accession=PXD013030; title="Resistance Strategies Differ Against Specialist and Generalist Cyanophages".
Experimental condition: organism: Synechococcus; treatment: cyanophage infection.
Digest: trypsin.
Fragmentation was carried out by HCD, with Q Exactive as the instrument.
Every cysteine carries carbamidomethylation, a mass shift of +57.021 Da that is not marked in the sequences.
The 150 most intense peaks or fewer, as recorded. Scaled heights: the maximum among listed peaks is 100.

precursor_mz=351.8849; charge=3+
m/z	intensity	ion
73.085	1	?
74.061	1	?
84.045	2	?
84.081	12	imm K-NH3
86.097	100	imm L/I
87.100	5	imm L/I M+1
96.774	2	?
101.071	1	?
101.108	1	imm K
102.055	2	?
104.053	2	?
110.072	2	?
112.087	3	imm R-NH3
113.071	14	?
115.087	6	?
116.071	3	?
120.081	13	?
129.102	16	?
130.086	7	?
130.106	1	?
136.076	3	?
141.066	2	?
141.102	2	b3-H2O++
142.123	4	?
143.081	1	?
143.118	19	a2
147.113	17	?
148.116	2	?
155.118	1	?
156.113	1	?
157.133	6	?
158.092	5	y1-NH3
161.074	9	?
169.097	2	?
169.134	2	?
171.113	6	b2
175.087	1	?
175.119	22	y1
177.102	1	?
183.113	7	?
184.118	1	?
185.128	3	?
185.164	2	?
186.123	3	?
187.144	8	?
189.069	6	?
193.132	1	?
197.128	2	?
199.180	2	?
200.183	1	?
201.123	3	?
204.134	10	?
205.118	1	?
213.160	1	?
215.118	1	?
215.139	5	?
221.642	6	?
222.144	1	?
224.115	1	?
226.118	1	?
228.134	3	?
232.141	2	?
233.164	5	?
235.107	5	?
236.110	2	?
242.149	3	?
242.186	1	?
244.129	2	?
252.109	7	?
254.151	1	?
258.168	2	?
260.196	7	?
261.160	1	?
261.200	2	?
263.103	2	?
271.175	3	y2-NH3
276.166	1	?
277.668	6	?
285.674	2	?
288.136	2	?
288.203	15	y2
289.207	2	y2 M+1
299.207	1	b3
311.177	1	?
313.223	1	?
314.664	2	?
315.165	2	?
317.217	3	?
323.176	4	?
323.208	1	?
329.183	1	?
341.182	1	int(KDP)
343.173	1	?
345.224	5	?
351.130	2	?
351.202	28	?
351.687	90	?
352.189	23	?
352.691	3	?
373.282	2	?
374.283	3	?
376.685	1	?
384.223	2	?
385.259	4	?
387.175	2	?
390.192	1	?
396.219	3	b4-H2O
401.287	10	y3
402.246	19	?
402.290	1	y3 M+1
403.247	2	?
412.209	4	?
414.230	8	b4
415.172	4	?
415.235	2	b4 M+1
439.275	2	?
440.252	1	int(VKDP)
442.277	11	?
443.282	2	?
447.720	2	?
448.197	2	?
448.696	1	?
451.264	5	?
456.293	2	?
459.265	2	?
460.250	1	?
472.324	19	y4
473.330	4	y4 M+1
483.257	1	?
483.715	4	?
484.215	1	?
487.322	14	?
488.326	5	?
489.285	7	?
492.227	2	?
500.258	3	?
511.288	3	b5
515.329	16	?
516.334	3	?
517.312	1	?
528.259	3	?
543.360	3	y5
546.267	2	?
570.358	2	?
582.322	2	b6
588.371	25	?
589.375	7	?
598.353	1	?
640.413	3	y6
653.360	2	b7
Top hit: AVKDPAAILR (confident)
Chemical formula: C47H84N14O13
Calculated mass: 1052.6342 Da
Error: -1.3 ppm
Precursor neutral mass: 1052.633 Da
Stretches of unproven order: A1-V2